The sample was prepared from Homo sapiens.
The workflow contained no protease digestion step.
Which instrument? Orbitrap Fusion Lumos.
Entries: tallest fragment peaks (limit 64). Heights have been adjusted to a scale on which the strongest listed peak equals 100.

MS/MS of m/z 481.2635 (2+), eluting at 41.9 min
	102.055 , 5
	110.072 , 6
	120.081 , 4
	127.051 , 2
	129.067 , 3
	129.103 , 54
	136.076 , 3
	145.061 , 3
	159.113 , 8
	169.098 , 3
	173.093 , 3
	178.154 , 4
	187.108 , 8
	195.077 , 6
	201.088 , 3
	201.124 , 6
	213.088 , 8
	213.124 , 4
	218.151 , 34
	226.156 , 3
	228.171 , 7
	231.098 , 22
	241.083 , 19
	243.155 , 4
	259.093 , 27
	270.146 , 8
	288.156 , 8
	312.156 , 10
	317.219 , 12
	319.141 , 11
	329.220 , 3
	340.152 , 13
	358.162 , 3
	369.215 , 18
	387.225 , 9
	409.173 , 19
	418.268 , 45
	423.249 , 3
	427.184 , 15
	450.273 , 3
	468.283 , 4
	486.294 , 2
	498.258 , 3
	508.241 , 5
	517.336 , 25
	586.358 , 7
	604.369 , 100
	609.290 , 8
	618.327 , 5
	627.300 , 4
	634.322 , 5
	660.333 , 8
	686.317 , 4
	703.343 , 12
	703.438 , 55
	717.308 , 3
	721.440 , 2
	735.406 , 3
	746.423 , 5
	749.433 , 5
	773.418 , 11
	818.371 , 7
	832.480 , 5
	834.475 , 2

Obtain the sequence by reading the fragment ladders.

The precursor appears at m/z 481.2635 with charge 2+; its neutral mass is 960.512 Da.

y fragments, read from the C-terminus, starting with one water and one proton (19.018):
y2 218.151: +199.133 = a gap that could be A + K
y3 317.219: +99.068 = V
y4 418.268: +101.049 = T
y5 517.336: +99.068 = V
y6 604.369: +87.033 = S
y7 703.438: +99.069 = V
y8 832.480: +129.042 = E
Remaining mass between the last y ion and MH+: 129.04 = E

From the N-terminus, the b series, with one proton (1.007) as its origin:
b2 259.093: +258.086 = tentatively E + E
b3 358.162: +99.069 = V

The steps fix EEVSVTV<199.133>, where a mass stands for residues that they leave open.

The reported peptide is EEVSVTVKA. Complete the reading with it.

KA accounts for the 199.133 gap (calc. 199.132).
Total: 960.513 Da calculated, 960.512 Da from the precursor.

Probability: 99%
Fragment ions:
y2	218.15
y3	317.22
y4	418.27
y5	517.34
y6	604.37
y7	703.44
y8	832.48
b2	259.09
b3	358.16
y2-NH3	201.12
y6-H2O	586.36
b2-H2O	241.08
b3-H2O	340.15
b4-H2O	427.18
b6-H2O	627.30
a1	102.06
a2	231.10
internal VS-CO	159.11
internal VS-H2O	169.10
internal VS	187.11
internal VK	228.17
internal SVT-H2O	270.15
internal SVT	288.16
internal TVK	329.22
internal VSVT	387.23